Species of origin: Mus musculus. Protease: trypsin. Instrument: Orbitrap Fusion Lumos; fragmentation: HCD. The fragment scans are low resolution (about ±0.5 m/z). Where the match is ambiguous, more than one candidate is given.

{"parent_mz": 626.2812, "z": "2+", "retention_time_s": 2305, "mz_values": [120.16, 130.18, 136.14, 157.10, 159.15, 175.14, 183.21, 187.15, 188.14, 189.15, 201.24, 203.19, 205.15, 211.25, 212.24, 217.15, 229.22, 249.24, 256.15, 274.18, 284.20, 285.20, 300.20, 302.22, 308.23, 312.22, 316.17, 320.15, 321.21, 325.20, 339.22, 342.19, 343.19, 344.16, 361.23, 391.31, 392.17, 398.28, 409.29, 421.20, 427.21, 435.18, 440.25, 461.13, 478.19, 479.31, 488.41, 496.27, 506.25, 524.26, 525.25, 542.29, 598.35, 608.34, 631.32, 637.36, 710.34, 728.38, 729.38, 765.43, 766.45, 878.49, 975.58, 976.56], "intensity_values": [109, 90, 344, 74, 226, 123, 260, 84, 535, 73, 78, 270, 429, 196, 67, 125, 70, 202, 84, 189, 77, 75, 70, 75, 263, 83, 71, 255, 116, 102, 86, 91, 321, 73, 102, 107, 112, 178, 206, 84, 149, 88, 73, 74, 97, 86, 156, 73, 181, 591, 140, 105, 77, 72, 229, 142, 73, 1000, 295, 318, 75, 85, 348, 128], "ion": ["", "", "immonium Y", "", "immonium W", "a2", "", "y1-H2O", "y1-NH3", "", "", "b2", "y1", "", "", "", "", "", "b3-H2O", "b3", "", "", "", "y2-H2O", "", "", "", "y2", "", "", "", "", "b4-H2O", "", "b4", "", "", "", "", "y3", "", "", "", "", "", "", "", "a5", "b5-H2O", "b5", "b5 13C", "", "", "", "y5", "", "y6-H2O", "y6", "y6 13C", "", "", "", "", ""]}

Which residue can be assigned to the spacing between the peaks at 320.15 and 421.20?
The observed gap, 101.05, agrees with the residue mass of threonine (T), 101.05.

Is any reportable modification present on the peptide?
No.

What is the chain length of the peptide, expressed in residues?
11 residues.

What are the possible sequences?
SDASYPPITDW (confidence 0.99)

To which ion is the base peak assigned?
At m/z 728.38: y6, corresponding to the last 6 residues (PPITDW), charge 1+.